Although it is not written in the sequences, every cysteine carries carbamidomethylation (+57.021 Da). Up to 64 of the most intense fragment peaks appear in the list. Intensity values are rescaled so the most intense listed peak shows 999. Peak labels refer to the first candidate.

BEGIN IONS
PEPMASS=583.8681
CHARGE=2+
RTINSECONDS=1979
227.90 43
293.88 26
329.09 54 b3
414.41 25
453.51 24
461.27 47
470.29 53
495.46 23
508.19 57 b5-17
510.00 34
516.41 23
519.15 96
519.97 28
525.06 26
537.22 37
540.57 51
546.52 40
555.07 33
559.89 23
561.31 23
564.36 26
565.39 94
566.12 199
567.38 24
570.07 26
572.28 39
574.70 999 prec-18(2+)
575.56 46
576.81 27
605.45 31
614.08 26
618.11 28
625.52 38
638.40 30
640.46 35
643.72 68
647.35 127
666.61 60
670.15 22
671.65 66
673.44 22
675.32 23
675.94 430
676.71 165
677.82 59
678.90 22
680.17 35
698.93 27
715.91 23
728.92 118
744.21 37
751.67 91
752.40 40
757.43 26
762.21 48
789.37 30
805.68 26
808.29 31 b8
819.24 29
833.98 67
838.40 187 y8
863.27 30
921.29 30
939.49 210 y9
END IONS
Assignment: VQTPVVAIIAR
ID confidence: high, 90%
Calculated mass: 1165.7183 Da; Matched intensity: 34%; Bond coverage: 3 of 10; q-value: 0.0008; Protein: DNA topoisomerase 3 (topB, A0A2T5ICN5); Location: 191-201; Order taken from the database: V1-Q2, P4-I8, I9-R11

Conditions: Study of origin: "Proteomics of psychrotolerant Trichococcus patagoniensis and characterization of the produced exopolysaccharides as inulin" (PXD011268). The sample was obtained from Trichococcus patagoniensis. Experimental condition: strain: DSM 18806T; material: cells; treatment: growth at 30 °C; extract: French press lysate, in-gel tryptic digest; fraction: gel slice a. Proteins were cut into peptides with trypsin. How were the spectra acquired? On LTQ Orbitrap, using CID. The fragment scans are low resolution (about ±0.5 m/z).